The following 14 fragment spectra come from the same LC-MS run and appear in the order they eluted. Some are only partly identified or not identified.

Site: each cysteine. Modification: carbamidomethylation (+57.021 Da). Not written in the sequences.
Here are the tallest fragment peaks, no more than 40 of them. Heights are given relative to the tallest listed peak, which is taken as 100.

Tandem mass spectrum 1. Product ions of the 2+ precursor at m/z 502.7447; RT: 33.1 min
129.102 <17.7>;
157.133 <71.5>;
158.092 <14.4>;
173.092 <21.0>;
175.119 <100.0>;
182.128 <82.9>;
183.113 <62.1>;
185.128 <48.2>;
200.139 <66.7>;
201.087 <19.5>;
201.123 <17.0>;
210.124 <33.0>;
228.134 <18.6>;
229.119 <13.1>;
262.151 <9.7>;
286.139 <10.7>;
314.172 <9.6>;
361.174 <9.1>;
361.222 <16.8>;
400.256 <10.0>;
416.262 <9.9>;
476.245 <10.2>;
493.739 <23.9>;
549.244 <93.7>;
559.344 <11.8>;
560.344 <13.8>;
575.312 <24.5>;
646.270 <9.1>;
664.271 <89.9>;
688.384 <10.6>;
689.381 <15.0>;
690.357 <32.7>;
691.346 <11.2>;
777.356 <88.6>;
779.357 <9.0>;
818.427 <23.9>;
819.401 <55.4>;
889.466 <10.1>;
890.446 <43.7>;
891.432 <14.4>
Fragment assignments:
| m/z | ion |
|---|---|
| 175.119 | y1 |
| 549.244 | y5 |
| 664.271 | y6 |
| 777.356 | y7 |
| 200.139 | a2 |
| 210.124 | b2-H2O |
| 493.739 | p-H2O 2+ |
| 228.134 | b2 |
| 201.123 | int(ID-CO) |
| 158.092 | y1-NH3 |
| 229.119 | int(ID) |
| 286.139 | int(IDG) |
Interpretation: QVIDGMADR
Confidence: 99%
Not ruled out: none in contention
Probable co-eluting peptide: LAEDVDVSR/2 at m/z 502.26, with b2 185.128, y2 262.151, b3 314.172, y3 361.222, y4 476.245, y5 575.312

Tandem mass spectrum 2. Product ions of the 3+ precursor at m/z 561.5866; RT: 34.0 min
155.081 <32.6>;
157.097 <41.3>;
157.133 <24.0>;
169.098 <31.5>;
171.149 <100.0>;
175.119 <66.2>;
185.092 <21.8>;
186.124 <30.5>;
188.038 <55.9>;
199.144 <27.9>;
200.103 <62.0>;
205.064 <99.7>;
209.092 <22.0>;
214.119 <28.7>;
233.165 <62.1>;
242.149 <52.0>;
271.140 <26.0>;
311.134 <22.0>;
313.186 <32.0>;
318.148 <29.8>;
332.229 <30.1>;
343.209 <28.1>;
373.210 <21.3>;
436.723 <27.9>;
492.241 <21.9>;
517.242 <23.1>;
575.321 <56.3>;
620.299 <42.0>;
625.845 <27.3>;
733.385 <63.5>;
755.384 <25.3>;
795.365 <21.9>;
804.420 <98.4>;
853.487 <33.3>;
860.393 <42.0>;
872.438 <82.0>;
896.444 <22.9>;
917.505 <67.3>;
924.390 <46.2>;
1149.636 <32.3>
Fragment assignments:
| m/z | ion |
|---|---|
| 872.438 | y8 |
| 175.119 | y1 |
| 233.165 | a2 |
| 343.209 | y3 |
| 436.723 | y8 2+ |
Interpretation: FLECTCPSCGKPAR
Confidence: 60%
Not ruled out: none in contention

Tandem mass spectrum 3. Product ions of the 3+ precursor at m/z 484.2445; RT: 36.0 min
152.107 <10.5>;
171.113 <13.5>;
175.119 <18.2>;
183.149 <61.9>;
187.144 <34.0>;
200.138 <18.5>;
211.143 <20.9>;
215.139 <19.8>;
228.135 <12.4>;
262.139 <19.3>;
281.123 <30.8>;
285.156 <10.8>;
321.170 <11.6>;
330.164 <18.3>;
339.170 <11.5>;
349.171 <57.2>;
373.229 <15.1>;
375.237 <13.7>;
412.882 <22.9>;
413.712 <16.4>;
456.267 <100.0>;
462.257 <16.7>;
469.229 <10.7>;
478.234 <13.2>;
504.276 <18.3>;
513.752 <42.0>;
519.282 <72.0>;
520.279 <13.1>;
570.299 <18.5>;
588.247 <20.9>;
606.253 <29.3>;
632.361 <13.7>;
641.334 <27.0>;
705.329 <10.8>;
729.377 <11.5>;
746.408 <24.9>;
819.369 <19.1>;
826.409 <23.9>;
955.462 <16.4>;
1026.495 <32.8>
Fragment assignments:
| m/z | ion |
|---|---|
| 519.282 | y5 |
| 349.171 | y3 |
| 606.253 | b5 |
| 746.408 | y7 |
| 588.247 | b5-H2O |
| 262.139 | y2 |
| 819.369 | b7 |
| 462.257 | y4 |
| 632.361 | y6 |
| 478.234 | p-H2O 3+ |
| 729.377 | y7-NH3 |
| 285.156 | int(NIG) |
| 705.329 | b6 |
Interpretation: KNEM(ox)SVNIGISDK
Confidence: 99%
Not ruled out: none in contention

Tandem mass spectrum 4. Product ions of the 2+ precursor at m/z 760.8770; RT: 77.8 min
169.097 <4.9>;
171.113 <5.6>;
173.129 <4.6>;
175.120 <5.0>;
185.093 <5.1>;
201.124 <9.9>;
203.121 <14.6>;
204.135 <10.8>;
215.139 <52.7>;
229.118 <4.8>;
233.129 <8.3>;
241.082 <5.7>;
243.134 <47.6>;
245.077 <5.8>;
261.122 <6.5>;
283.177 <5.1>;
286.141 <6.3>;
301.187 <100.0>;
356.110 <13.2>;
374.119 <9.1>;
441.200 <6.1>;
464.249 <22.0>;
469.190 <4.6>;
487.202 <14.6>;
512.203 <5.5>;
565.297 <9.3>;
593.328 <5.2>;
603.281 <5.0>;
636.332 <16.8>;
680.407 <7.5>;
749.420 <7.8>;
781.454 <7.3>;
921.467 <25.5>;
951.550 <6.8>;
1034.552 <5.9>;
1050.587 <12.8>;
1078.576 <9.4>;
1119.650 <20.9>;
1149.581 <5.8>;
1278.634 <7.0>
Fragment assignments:
| m/z | ion |
|---|---|
| 301.187 | y3 |
| 215.139 | a2 |
| 243.134 | b2 |
| 921.467 | y9 |
| 464.249 | y4 |
| 636.332 | y6 |
| 487.202 | b4 |
| 356.110 | int(EED-H2O) |
| 204.135 | y2 |
| 201.124 | int(DL-CO) |
| 565.297 | y5 |
| 374.119 | int(EED) |
| 233.129 | int(YP-CO) |
| 749.420 | y7 |
| 1278.634 | y12 |
| 261.122 | int(YP) |
| 286.141 | int(DLG) |
| 1034.552 | y10 |
| 1149.581 | y11 |
| 245.077 | int(ED) |
| 171.113 | int(LG) |
| 283.177 | y3-H2O |
| 229.118 | int(DL) |
| 469.190 | b4-H2O |
Interpretation: IEEDLGDIATYPGK
Confidence: 99%
Not ruled out: none in contention

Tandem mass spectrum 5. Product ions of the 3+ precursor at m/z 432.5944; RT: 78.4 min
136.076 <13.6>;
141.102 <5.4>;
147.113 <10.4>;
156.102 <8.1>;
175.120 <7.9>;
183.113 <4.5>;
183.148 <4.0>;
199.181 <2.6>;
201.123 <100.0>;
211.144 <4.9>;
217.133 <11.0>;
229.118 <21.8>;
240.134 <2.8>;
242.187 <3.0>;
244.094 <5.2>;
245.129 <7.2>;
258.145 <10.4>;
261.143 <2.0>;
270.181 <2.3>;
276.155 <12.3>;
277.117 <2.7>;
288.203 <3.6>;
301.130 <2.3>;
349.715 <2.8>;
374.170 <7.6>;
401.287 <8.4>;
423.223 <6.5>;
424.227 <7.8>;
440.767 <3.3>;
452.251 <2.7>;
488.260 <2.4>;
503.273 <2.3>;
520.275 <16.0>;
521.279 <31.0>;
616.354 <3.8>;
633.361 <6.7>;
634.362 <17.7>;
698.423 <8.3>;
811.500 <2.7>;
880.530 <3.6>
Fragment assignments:
| m/z | ion |
|---|---|
| 147.113 | y1 |
| 698.423 | y6 |
| 244.094 | b2 |
| 349.715 | y6 2+ |
| 811.500 | y7 |
Interpretation: DQLKLPNLQVK
Confidence: 90%
Not ruled out: none in contention

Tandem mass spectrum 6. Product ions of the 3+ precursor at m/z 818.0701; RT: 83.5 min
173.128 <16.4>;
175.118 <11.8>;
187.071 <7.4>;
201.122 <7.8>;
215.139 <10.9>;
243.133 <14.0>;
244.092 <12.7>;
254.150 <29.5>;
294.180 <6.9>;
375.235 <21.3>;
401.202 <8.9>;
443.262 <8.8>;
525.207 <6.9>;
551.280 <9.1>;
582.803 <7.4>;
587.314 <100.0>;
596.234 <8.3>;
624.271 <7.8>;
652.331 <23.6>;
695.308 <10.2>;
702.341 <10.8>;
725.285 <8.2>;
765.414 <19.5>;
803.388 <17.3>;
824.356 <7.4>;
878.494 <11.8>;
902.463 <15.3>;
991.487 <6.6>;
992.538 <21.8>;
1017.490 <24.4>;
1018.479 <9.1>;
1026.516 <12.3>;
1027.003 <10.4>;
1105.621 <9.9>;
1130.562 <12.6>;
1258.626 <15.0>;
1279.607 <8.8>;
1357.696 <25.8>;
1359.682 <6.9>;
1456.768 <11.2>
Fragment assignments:
| m/z | ion |
|---|---|
| 587.314 | y5 |
| 254.150 | b3-H2O |
| 1357.696 | y12 |
| 1017.490 | y9 |
| 375.235 | y3 |
| 803.388 | y7 |
| 173.128 | int(SI-CO) |
| 902.463 | y8 |
| 1258.626 | y11 |
| 243.133 | int(IE) |
| 244.092 | int(ADG) |
| 1130.562 | y10 |
| 175.118 | y1 |
| 1456.768 | y13 |
| 215.139 | int(IE-CO) |
| 702.341 | y6 |
| 401.202 | b4 |
| 201.122 | int(SI) |
| 187.071 | int(AD) |
Interpretation: ASIEADGGSAHVVQLDVTDPDSIR
Confidence: 99%
Not ruled out: none in contention

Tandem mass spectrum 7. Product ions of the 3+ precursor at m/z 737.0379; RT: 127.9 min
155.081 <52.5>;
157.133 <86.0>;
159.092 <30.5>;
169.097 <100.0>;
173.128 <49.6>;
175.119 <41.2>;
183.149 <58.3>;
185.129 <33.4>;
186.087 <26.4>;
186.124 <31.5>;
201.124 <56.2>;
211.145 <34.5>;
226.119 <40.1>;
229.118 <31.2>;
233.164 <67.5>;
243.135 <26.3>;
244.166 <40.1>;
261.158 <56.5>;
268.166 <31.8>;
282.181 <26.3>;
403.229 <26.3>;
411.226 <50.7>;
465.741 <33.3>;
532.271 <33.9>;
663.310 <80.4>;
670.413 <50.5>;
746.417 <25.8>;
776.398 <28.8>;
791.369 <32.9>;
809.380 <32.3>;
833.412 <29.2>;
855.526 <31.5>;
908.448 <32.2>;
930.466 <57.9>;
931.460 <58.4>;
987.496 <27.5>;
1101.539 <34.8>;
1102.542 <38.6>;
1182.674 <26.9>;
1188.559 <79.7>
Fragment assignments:
| m/z | ion |
|---|---|
| 663.310 | y6 |
| 1188.559 | y13 |
| 233.164 | a2 |
| 931.460 | y20 2+ |
| 930.466 | y9 |
| 261.158 | b2 |
| 201.124 | int(IS) |
| 155.081 | int(GP) |
| 173.128 | int(IS-CO) |
| 1102.542 | y12 isotope |
| 1101.539 | y12 |
| 532.271 | y5 |
| 465.741 | y9 2+ |
| 791.369 | b8-H2O |
| 809.380 | b8 |
| 908.448 | b9 |
| 268.166 | int(PGI) |
| 833.412 | y8 |
| 776.398 | y7 |
| 987.496 | y10 |
| 186.087 | int(AN) |
| 403.229 | y4 |
Interpretation: LFSDAGFAVISGGGPGIMEAANK
Confidence: 99%
Not ruled out: none in contention

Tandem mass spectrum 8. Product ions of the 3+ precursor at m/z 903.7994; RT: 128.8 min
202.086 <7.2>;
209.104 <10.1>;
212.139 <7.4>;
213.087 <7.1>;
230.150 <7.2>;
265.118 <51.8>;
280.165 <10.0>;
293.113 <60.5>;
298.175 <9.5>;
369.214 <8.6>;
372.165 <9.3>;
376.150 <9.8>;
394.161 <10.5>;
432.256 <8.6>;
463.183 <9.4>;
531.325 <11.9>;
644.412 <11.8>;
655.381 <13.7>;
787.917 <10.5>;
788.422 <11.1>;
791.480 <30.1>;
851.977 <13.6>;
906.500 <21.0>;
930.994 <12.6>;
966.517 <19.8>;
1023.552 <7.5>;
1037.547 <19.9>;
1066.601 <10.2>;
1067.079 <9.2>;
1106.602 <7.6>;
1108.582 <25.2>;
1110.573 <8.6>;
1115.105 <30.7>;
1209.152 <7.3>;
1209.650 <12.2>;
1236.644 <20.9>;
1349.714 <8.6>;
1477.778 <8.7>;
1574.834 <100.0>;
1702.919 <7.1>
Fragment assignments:
| m/z | ion |
|---|---|
| 1574.834 | y15 |
| 293.113 | b2 |
| 265.118 | a2 |
| 1115.105 | y22 2+ |
| 791.480 | y7 |
| 1108.582 | y10 |
| 906.500 | y8 |
| 1236.644 | y11 |
| 1037.547 | y9 |
| 966.517 | y19 2+ |
| 851.977 | y16 2+ |
| 930.994 | y18 2+ |
| 1209.650 | y24 2+ isotope |
| 531.325 | y5 |
| 644.412 | y6 |
| 788.422 | y15 2+ isotope |
| 394.161 | b3 |
| 787.917 | y15 2+ |
| 1066.601 | y21 2+ |
| 280.165 | int(PSI-H2O) |
| 376.150 | b3-H2O |
| 298.175 | int(PSI) |
| 463.183 | b4-H2O |
| 1477.778 | y14 |
| 369.214 | int(PSIA) |
| 432.256 | y4 |
| 1349.714 | y12 |
| 1106.602 | y22-NH3 2+ |
| 212.139 | int(TK-H2O) |
| 1209.152 | y24 2+ |
| 230.150 | int(TK) |
| 1702.919 | y16 |
Interpretation: YETSPSIAGTKPGAIQAMDFLVTGVR
Confidence: 99%
Not ruled out: none in contention

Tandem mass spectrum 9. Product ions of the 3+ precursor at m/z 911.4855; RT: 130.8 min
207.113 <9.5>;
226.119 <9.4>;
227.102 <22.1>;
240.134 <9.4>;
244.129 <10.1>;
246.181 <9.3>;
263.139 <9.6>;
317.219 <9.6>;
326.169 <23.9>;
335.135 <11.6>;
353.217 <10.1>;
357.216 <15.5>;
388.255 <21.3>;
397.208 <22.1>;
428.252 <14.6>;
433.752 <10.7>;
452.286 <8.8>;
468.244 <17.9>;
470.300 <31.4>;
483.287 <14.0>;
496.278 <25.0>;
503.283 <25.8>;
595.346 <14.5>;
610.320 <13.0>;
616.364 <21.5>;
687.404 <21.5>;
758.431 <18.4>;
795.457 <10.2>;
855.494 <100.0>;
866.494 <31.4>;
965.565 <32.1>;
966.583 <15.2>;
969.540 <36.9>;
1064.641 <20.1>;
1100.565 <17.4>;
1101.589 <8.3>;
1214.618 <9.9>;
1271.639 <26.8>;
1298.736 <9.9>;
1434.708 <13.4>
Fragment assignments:
| m/z | ion |
|---|---|
| 855.494 | y9 |
| 969.540 | y10 |
| 965.565 | b9 |
| 470.300 | b4 |
| 866.494 | b8 |
| 1271.639 | y13 |
| 503.283 | y5 |
| 496.278 | int(PEVAV) |
| 326.169 | int(PEV) |
| 397.208 | int(PEVA) |
| 227.102 | int(PE) |
| 616.364 | y6 |
| 687.404 | y7 |
| 388.255 | y4 |
| 1064.641 | b10 |
| 758.431 | y8 |
| 468.244 | int(PAAID) |
| 1100.565 | y11 |
| 357.216 | b3 |
| 428.252 | y9 2+ |
| 595.346 | int(PEVAVV) |
| 483.287 | b9 2+ |
| 1434.708 | y14 |
| 335.135 | int(YGN) |
| 433.752 | b8 2+ |
| 795.457 | b7 |
| 353.217 | int(PAAI) |
| 244.129 | int(DK) |
| 1214.618 | y12 |
| 1298.736 | b12 |
| 317.219 | y3 |
| 263.139 | int(VY) |
| 240.134 | int(PAA) |
| 246.181 | y2 |
| 452.286 | b4-H2O |
Interpretation: IDKLPEVAVVYAYGNMNPAAIDAAVK
Confidence: 99%
Not ruled out: none in contention

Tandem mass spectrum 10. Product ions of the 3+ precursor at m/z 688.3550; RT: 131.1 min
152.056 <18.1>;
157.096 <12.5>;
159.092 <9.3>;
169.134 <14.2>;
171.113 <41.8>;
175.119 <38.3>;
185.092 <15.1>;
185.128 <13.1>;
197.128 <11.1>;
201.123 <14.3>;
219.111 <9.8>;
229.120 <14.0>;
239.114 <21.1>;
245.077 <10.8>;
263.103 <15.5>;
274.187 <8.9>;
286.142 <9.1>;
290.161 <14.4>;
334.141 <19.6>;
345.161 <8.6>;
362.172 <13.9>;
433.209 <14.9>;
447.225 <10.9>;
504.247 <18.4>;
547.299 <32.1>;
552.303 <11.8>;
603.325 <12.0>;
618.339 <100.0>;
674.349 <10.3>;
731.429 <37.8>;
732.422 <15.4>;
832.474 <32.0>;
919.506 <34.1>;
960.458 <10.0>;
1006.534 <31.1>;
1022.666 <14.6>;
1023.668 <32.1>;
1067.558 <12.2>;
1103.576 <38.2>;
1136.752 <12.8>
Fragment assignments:
| m/z | ion |
|---|---|
| 618.339 | y5 |
| 171.113 | b2 |
| 175.119 | y1 |
| 1103.576 | y10 |
| 731.429 | y6 |
| 919.506 | y8 |
| 547.299 | y4 |
| 832.474 | y7 |
| 1006.534 | y9 |
| 334.141 | int(DFA) |
| 263.103 | int(DF) |
| 185.092 | int(PS) |
| 433.209 | int(AVDF) |
| 201.123 | int(LD-CO) |
| 229.120 | int(LD) |
| 362.172 | int(VDF) |
| 185.128 | int(AL) |
| 157.096 | int(PS-CO) |
| 603.325 | b6 |
| 552.303 | y10 2+ |
| 447.225 | int(DFAL) |
| 245.077 | int(DE) |
| 960.458 | b9 |
| 219.111 | int(FA) |
| 286.142 | int(AVD) |
| 274.187 | y2 |
| 345.161 | int(IAC) |
Interpretation: VAVDFALDEPSSTIACIVR
Confidence: 99%
Not ruled out: none in contention

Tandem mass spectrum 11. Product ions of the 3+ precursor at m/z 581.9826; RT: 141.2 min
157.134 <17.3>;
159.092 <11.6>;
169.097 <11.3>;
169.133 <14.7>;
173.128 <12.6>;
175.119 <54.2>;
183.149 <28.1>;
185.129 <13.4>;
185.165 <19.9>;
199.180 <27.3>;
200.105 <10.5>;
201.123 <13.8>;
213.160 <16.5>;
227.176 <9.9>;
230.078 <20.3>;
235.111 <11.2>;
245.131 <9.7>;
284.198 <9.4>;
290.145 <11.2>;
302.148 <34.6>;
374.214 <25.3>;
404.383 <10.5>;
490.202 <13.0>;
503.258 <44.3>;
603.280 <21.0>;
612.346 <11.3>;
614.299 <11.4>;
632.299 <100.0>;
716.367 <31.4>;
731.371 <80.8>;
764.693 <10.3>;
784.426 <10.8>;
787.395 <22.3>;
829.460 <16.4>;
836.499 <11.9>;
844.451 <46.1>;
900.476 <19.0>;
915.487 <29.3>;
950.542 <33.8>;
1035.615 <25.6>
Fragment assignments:
| m/z | ion |
|---|---|
| 632.299 | y5 |
| 731.371 | y6 |
| 175.119 | y1 |
| 844.451 | y7 |
| 503.258 | y4 |
| 716.367 | b7 |
| 915.487 | y8 |
| 199.180 | a2 |
| 374.214 | y3 |
| 603.280 | b6 |
| 185.165 | int(LV-CO) |
| 900.476 | b9 |
| 157.134 | int(LA-CO) |
| 213.160 | int(LV) |
| 829.460 | b8 |
| 185.129 | int(LA) |
| 614.299 | y5-H2O |
| 200.105 | int(AQ) |
| 227.176 | b2 |
| 284.198 | b3 |
Interpretation: ILGM(ox)GDILALVEEAQR
Confidence: 99%
Not ruled out: none in contention

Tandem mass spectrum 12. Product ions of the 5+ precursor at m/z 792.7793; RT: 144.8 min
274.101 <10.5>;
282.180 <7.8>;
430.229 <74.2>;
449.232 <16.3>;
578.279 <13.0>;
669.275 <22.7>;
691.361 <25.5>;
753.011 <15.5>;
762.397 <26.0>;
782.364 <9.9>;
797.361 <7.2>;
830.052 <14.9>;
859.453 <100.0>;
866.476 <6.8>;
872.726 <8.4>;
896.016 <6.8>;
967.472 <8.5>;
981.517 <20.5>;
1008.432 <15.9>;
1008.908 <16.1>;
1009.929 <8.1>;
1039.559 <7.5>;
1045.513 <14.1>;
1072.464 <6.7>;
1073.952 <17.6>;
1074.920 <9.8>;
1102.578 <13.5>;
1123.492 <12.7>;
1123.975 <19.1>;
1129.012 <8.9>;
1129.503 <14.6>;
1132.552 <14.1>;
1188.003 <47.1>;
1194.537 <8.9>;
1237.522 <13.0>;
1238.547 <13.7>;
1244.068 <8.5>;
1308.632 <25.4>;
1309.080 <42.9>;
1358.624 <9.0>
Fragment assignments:
| m/z | ion |
|---|---|
| 859.453 | y8 |
| 430.229 | y8 2+ |
| 762.397 | y7 |
| 691.361 | y6 |
| 449.232 | y4 |
| 753.011 | b19 3+ |
| 1132.552 | y11 |
| 1045.513 | y10 |
| 578.279 | y5 |
| 274.101 | int(SGE) |
| 1129.012 | b19 2+ |
| 1194.537 | b20 2+ |
| 1244.068 | b21 2+ |
| 872.726 | b22 3+ |
| 282.180 | int(PAL) |
| 866.476 | b8 |
Interpretation: LKPGGYIHCATDWEEYAHQMVEVLSGEPALENTSK
Confidence: 90%
Not ruled out: none in contention

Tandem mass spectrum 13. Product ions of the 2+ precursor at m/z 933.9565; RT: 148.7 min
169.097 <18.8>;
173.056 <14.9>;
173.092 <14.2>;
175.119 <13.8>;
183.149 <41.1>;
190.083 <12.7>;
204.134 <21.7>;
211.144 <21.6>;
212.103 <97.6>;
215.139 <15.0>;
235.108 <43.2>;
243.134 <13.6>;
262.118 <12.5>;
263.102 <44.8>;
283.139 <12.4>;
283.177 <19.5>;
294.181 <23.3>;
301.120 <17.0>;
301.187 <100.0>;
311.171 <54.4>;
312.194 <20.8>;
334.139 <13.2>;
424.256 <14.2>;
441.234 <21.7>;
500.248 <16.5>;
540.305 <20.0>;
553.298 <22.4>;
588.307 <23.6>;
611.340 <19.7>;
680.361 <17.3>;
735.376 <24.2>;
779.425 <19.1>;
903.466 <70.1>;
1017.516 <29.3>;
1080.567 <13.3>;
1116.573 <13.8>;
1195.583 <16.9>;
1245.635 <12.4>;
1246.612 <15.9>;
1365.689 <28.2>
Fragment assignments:
| m/z | ion |
|---|---|
| 1365.689 | y12 |
| 1195.583 | y10 |
| 173.092 | b2 |
| 175.119 | y1 |
| 1080.567 | y9 |
Interpretation: ATDDVGLDMAWAYGLIR
Confidence: 90%
Not ruled out: none in contention
Probable co-eluting peptide: DFAPITEVASVPNVLEVNPAFAQQNK/3 at m/z 933.49, with b2 263.102, b3 334.139, y5 588.307, y6 735.376, y8 903.466, y9 1017.516, y10 1116.573

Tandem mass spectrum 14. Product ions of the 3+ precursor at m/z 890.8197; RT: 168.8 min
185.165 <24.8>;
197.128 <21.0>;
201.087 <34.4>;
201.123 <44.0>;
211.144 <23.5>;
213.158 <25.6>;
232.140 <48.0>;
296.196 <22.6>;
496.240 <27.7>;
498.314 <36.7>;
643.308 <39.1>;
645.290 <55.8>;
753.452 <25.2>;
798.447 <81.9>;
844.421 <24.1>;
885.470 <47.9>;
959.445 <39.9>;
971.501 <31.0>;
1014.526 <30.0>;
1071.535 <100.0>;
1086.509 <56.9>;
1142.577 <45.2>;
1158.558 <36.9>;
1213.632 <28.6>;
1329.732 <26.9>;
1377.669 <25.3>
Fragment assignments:
| m/z | ion |
|---|---|
| 1071.535 | y11 |
| 798.447 | y8 |
| 232.140 | y2 |
| 885.470 | y9 |
| 1142.577 | y12 |
| 201.123 | int(TV) |
| 201.087 | int(AE) |
| 1014.526 | y10 |
| 1213.632 | y13 |
| 213.158 | b2 |
| 185.165 | a2 |
| 211.144 | int(PI) |
Interpretation: VLGTVDALLLAEVYAAGESPIVAADGR
Confidence: 90%
Not ruled out: none in contention

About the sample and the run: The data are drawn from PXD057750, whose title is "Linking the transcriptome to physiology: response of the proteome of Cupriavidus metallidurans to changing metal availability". Organism of origin: Cupriavidus metallidurans CH34. The sample: medium: Tris-buffered mineral salt medium with sodium gluconate. Cleaved with trypsin. Instrument = Orbitrap Exploris 480; fragmentation = HCD.